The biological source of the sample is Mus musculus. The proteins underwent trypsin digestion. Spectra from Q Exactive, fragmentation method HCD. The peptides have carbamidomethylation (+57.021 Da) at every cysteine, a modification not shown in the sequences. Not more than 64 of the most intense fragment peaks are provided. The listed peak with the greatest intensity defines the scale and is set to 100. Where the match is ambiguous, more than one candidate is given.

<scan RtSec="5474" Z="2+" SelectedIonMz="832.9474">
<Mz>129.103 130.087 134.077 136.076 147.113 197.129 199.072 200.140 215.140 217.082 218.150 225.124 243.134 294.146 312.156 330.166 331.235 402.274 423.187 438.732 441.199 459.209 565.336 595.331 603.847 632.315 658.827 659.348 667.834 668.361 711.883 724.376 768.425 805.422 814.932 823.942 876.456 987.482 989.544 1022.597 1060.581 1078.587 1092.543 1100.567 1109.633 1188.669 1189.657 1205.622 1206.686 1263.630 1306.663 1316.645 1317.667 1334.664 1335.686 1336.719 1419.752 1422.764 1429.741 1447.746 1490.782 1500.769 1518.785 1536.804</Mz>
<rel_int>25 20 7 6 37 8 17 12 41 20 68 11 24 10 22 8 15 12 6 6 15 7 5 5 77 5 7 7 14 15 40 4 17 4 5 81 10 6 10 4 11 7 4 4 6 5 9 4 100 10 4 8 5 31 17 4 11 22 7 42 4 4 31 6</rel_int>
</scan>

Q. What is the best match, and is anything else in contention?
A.
#1 ELSEPSSTRIYAIAK 0.99

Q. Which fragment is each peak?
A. y(1) +K 147.113, y(2) +A 218.150, y(3) +I 331.235, y(4) +A 402.274, y(5) +Y 565.336, y(9) 1022.597, y(10) +S 1109.633, y(11) +P 1206.686, y(11)(2+) 603.847, y(13) +SE 1422.764, y(13)(2+) 711.883, y(14)(2+) +L 768.425, b(2) +EL 243.134, b(3) +S 330.166, b(4) +E 459.209, b(9) 987.482, b(10) +I 1100.567, b(11) +Y 1263.630, b(11)(2+) 632.315, b(12) +A 1334.664, b(12)(2+) 667.834, b(13) +I 1447.746, b(13)(2+) 724.376, b(14) +A 1518.785, y(1)-18 129.103, y(1)-17 130.087, y(2)-18 200.140, y(11)-18 1188.669, y(11)-17 1189.657, y(11)-17(2+) 595.331, b(2)-18 225.124, b(3)-18 312.156, b(4)-18 441.199, b(12)-18 1316.645, b(12)-18(2+) 658.827, b(13)-18 1429.741, b(14)-18 1500.769, a(2) 215.140, a(12) 1306.663, a(13) 1419.752, a(14) 1490.782, precursor-18(2+) 823.942, int SE-18 199.072, int SE 217.082, imm Y 136.076